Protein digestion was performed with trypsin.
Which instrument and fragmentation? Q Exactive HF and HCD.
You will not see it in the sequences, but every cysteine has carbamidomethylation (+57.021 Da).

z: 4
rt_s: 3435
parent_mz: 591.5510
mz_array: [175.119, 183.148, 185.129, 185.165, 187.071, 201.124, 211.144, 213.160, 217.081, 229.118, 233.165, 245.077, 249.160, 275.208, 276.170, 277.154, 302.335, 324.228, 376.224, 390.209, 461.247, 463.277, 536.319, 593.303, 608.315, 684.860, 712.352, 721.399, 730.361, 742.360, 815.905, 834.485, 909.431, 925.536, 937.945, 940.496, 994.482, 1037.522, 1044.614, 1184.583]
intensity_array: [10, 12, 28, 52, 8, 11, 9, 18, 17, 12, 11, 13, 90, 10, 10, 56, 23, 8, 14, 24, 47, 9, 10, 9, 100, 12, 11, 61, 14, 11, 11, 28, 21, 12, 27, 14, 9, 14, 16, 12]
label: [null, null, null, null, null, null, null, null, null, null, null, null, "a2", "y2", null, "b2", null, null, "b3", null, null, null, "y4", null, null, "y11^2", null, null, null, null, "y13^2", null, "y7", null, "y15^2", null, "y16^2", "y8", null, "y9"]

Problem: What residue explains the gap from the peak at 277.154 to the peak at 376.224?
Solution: The gap equals 99.070 and corresponds to valine (V), which has a residue mass of 99.068.

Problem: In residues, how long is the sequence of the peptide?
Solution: It has 19 residues.

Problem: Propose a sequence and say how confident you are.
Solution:
1) YLVLDEFDALFKEEDNFKK 0.99

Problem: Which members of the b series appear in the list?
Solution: b2 and b3.

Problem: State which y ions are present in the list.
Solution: y2, y4, y7, y8, y9, y11, y13, y15 and y16.

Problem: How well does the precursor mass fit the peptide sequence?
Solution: Expected m/z 591.5506; deviation +0.7 ppm.

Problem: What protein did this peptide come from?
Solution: Superfamily II DNA and RNA helicase/ p47/ ATP-dependent (QR46_4623, A0A132NMU3), residues 416 to 434.